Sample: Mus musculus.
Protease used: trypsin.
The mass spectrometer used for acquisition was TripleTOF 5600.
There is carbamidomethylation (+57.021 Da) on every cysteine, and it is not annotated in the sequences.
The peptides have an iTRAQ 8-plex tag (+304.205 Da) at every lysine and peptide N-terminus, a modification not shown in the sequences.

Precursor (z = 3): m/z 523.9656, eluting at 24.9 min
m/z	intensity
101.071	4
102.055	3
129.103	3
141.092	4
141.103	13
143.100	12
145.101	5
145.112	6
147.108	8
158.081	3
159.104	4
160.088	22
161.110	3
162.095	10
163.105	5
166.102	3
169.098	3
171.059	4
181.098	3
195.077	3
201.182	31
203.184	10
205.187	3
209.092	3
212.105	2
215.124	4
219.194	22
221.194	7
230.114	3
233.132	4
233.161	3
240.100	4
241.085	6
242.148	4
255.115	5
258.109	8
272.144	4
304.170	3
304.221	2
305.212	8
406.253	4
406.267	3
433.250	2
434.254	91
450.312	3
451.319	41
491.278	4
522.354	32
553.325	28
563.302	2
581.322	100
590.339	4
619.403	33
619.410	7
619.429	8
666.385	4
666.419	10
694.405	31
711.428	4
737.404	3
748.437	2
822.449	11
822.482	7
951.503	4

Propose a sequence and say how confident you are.
1. EFIQEPAK (prob. 0.90)

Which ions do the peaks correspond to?
y(1) = 451.319, y(2) = 522.354, y(3) = 619.410, y(4) = 748.437, b(1) = 434.254, b(2) = 581.322, b(3) = 694.405, b(4) = 822.482, b(5) = 951.503, a(1) = 406.267, a(2) = 553.325, a(3) = 666.419, int. PA-CO = 141.103, int. PA = 169.098, int. QE-CO = 230.114, int. QE-H2O = 240.100, int. IQ = 242.148, int. QE = 258.109, imm Q = 101.071, imm E = 102.055, intact tag = 305.212